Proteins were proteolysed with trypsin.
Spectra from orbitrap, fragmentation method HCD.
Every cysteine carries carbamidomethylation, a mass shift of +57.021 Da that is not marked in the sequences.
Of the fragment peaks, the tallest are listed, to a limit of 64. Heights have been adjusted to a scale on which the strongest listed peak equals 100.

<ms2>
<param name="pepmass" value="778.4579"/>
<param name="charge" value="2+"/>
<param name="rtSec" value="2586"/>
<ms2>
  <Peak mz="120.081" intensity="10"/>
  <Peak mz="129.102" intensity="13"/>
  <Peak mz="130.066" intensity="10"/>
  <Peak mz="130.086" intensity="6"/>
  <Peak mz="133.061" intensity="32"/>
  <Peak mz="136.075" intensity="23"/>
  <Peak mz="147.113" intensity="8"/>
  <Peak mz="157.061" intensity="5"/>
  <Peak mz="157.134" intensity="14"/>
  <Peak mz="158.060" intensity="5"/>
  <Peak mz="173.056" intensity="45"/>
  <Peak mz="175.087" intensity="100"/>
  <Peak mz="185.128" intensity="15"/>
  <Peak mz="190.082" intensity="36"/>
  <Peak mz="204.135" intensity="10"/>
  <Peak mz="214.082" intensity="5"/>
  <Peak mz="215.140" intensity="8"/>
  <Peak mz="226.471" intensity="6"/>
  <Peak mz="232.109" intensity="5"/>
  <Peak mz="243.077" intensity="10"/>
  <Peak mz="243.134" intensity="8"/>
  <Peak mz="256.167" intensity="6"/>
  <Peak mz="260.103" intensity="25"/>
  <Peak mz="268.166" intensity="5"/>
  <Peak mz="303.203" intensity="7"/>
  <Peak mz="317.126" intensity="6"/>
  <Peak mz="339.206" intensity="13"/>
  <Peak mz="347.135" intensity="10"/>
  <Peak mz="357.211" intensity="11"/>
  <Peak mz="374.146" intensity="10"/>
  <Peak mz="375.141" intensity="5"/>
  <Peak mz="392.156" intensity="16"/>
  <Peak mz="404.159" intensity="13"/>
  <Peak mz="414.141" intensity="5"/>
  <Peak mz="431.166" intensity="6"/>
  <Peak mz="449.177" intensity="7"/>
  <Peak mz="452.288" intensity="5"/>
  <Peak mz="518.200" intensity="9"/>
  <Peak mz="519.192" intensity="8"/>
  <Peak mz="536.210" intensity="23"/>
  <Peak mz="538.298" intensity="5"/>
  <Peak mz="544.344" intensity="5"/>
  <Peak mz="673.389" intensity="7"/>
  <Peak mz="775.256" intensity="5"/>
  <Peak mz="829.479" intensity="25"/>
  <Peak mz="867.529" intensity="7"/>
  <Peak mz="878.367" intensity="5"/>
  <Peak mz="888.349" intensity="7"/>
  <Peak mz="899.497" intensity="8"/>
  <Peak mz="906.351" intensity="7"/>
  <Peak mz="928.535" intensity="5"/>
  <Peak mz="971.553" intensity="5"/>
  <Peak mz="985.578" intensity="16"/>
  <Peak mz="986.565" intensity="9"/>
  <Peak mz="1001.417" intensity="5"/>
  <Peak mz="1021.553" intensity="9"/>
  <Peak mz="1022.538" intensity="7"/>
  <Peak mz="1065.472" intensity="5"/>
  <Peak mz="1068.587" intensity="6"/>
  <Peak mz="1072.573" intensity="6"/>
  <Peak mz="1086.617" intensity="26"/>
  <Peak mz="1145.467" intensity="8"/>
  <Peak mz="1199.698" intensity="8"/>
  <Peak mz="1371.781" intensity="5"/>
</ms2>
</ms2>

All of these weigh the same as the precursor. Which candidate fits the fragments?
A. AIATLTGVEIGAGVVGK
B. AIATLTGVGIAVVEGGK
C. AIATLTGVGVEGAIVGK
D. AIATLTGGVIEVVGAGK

AIATLTGVGVEGAIVGK (C). Count of matched b and y ions: 12 for A, 11 for B, 14 for C and 10 for D.

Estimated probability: 99%
Ions assigned:
* 129.10 = y1-H2O
* 130.09 = y1-NH3
* 147.11 = y1
* 157.13 = a2
* 185.13 = b2
* 204.14 = y2
* 256.17 = b3
* 303.20 = y3
* 339.21 = b4-H2O
* 357.21 = b4
* 452.29 = b5-H2O
* 544.34 = y6
* 673.39 = y7
* 829.48 = y9
* 928.54 = y10
* 985.58 = y11
* 1086.62 = y12
* 1199.70 = y13
* 1371.78 = y15